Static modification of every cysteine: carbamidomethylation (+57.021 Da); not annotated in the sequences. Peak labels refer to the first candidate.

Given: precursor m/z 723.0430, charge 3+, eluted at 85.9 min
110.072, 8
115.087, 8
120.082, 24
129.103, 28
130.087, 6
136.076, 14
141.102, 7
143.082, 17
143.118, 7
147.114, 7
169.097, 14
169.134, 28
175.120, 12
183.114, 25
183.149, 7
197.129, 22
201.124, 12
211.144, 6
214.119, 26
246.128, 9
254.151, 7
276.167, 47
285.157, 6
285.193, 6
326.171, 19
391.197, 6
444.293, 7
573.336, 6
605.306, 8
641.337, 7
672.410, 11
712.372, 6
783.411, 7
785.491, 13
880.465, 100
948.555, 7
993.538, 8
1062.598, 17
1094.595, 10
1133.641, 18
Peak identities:
- 175.120: y1 +R
- 276.167: y2 +T
- 391.197: y3 +D
- 641.337: y5 +HI
- 712.372: y6 +A
- 783.411: y7 +A
- 880.465: y8 +P
- 1094.595: y10 +TL
- 201.124: b2 +LS
- 183.114: b2-H2O
- 254.151: b3-H2O
- 141.102: int. AP-CO
- 169.097: int. AP
- 169.134: int. PV-CO
- 183.149: int. LP-CO
- 197.129: int. PV
- 211.144: int. LP
- 326.171: int. PVE
- 605.306: int. PAAHID
- 110.072: imm H
- 120.082: imm F
What it could be:
#1 LSAPVEVDDFTLPAAHIDTR, 99%
PTMs: none; Calculated mass: 2166.0957 Da; Error: +5.3 ppm; Bond coverage: 9 of 19; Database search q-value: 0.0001; Observed mass: 2166.107 Da; Stretches of unproven order: L1-S2, A3-F10, T11-L12, H16-I17
Likely also present: AAAVANYLVELGVR [z=2] - b2 143.082, b3 214.119, y4 444.293, y5 573.336, y7 785.491, y8 948.555, y9 1062.598

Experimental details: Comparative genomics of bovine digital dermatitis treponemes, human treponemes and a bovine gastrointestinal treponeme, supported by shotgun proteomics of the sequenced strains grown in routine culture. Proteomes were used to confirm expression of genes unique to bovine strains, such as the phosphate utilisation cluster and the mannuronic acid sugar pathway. Conditions of this sample: organism: Treponema sp. T19; material: cell pellet. The protein sample was treated with trypsin for digestion. Spectra were acquired on Q Exactive.